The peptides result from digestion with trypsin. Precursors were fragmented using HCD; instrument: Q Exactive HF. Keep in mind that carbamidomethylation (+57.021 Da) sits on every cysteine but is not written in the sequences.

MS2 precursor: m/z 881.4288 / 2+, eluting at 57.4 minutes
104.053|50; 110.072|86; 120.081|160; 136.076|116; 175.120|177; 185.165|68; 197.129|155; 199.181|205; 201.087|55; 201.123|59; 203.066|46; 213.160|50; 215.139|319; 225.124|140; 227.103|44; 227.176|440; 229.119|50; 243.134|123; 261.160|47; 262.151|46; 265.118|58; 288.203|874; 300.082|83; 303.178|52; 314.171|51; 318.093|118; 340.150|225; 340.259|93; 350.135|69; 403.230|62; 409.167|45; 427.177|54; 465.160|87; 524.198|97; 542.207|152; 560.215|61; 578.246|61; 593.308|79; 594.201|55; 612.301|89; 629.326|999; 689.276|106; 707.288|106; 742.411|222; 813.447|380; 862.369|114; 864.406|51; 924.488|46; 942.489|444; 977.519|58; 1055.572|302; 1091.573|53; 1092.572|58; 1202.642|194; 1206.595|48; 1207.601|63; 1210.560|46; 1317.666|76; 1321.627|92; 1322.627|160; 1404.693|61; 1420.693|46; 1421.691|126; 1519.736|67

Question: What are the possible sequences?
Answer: EIDSDFLEAIPEDIR
Match probability: 0.99

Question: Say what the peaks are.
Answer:
175.120 y1
288.203 y2
403.230 y3
629.326 y5
742.411 y6
813.447 y7
942.489 y8
1055.572 y9
1202.642 y10
1317.666 y11
1404.693 y12
1519.736 y13
243.134 b2
560.215 b5
707.288 b6
612.301 y5-NH3
593.308 y10-NH3(2+)
225.124 b2-H2O
340.150 b3-H2O
542.207 b5-H2O
689.276 b6-H2O
215.139 a2
201.087 internal EA
201.123 internal ID-CO
203.066 internal DS
227.103 internal PE
229.119 internal ID
261.160 internal FL
300.082 internal DSD-H2O
314.171 internal LEA
318.093 internal DSD
350.135 internal SDF
465.160 internal DSDF
120.081 imm(F)

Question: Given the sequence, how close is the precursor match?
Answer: Error in ppm: -2.2 (calculated m/z 881.4307).

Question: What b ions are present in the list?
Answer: b2, b5 and b6.